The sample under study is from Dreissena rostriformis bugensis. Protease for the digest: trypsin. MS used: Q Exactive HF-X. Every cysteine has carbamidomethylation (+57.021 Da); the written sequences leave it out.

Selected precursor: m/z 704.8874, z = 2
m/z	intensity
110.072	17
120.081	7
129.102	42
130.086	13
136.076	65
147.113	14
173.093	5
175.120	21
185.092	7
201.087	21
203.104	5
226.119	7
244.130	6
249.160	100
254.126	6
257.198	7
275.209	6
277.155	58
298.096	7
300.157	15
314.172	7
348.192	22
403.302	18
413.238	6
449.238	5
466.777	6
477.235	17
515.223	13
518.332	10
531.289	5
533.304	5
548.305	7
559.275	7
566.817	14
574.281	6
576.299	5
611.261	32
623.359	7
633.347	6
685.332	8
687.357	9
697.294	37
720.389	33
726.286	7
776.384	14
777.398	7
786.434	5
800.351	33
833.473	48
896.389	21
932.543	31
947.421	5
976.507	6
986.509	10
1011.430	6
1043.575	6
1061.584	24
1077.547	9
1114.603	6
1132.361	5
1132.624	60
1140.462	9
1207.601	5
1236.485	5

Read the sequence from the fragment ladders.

The 2+ precursor ion, m/z 704.8874, has neutral mass 1407.760 Da.

We read the y series from the C-terminus, starting from water plus a proton (19.018):
y1 147.113: +128.095 = K
y2 275.209: +128.096 = K
y3 403.302: +128.093 = K
y4 518.332: +115.030 = D
y6 720.389: +202.057 = a gap consistent with D + S
y7 833.473: +113.084 = L/I
y8 932.543: +99.070 = V
y9 1061.584: +129.041 = E
y10 1132.624: +71.040 = A
Remainder from the last y ion to MH+: 276.14 = a gap consistent with L/I + Y

Stepping through the b ions from the N-terminus, beginning from a proton (1.007):
b2 277.155: +276.148 = a gap consistent with L/I + Y
b3 348.192: +71.037 = A
b4 477.235: +129.043 = E
b5 576.299: +99.064 = V

The steps fix <gap 276.148>AEVL<gap 202.057>DKKK, where a mass stands for residues that they leave open. Mass does not tell L from I, so L stands for either.

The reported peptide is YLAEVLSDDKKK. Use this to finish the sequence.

276.148 Da is YL, whose residues add up to 276.147.
202.057 Da is SD, whose residues add up to 202.059.
Calculated mass 1407.761 Da; observed 1407.760 Da.

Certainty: high
Ions assigned: y1-H2O at 129.102; y1-NH3 at 130.086; imm(Y) at 136.076; y1 at 147.113; int. AE-CO at 173.093; int. AE at 201.087; int. DK at 244.130; a2 at 249.160; y2-H2O at 257.198; y2 at 275.209; b2 at 277.155; int. AEV at 300.157; int. LAE at 314.172; b3 at 348.192; y3 at 403.302; int. LAEV at 413.238; a4 at 449.238; y8++ at 466.777; b4 at 477.235; y4 at 518.332; y9++ at 531.289; a5 at 548.305; b10-NH3++ at 559.275; y10++ at 566.817; b5 at 576.299; y11++ at 623.359; y6 at 720.389; y7 at 833.473; y8 at 932.543; y9-H2O at 1043.575; y9 at 1061.584; y10-H2O at 1114.603; y10 at 1132.624
Likely interfering peptide: NREDAVDFCER, 2+, precursor 705.80. Ions: y1 at 175.120; b4 at 515.223; y4 at 611.261; y5 at 726.286; b7 at 800.351; y7 at 896.389; b8 at 947.421; y9 at 1140.462